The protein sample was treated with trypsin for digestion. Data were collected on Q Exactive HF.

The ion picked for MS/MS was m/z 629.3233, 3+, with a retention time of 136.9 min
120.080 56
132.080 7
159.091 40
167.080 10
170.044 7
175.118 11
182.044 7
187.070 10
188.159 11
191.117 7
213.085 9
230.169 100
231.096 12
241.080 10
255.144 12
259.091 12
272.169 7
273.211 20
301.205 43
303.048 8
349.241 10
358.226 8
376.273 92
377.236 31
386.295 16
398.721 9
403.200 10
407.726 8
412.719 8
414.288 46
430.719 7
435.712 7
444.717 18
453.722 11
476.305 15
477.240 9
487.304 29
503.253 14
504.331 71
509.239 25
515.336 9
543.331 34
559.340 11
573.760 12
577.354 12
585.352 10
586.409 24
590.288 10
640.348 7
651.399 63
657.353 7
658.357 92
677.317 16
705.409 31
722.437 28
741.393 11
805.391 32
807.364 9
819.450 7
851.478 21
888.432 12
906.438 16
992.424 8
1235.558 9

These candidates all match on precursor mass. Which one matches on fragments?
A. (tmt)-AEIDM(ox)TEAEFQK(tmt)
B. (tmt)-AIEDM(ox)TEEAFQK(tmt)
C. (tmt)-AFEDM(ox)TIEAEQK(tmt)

The answer is B, (tmt)-AIEDM(ox)TEEAFQK(tmt). Counting the matched b and y ions gives 10 for A, 12 for B and 3 for C.

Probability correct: 99%
Fragment matches:
mz,ion
120.080,immonium F
213.085,int(TE-H2O)
230.169,tag ion
231.096,int(TE)
241.080,int(EE-H2O)
259.091,int(EE)
273.211,a1
301.205,b1
376.273,y1
386.295,a2
414.288,b2
487.304,y2-NH3
504.331,y2
515.336,a3
543.331,b3
640.348,b4-H2O
651.399,y3
658.357,b4
705.409,y4-NH3
722.437,y4
741.393,b5-CH4SO
805.391,b5
851.478,y5
888.432,b6-H2O
906.438,b6
1235.558,b9